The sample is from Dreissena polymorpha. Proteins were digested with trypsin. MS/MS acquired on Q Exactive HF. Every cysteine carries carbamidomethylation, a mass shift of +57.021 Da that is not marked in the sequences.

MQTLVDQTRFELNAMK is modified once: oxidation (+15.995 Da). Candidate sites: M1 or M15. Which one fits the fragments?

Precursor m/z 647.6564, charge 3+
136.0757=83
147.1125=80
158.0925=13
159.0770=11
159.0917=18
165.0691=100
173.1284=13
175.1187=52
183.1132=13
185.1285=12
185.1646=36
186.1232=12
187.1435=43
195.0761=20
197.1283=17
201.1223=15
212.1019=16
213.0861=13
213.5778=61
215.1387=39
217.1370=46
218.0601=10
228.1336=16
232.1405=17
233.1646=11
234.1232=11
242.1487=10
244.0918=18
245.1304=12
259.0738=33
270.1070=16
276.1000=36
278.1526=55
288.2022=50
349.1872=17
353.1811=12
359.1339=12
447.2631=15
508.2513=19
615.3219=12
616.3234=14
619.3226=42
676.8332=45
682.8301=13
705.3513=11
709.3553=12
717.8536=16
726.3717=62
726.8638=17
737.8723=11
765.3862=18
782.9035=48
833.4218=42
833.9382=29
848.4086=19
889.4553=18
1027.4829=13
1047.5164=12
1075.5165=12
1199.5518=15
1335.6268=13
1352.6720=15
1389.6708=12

The modification must be on M1, not on M15, to fit y2 at 278.1526, y12 2+ at 726.3717 and y13 2+ at 782.9035. It is on M1, making the peptide M[Oxidation]QTLVDQTRFELNAMK.

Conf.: 99%
Ions assigned:
147.1125 y1
278.1526 y2
349.1872 y3
705.3513 y6
353.1811 y6 2+
619.3226 y10 2+
1352.6720 y11
676.8332 y11 2+
726.3717 y12 2+
782.9035 y13 2+
833.4218 y14 2+
276.1000 b2
1335.6268 y11-NH3
717.8536 y12-NH3 2+
212.1019 b2-CH4SO
259.0738 b2-NH3
359.1339 b3-H2O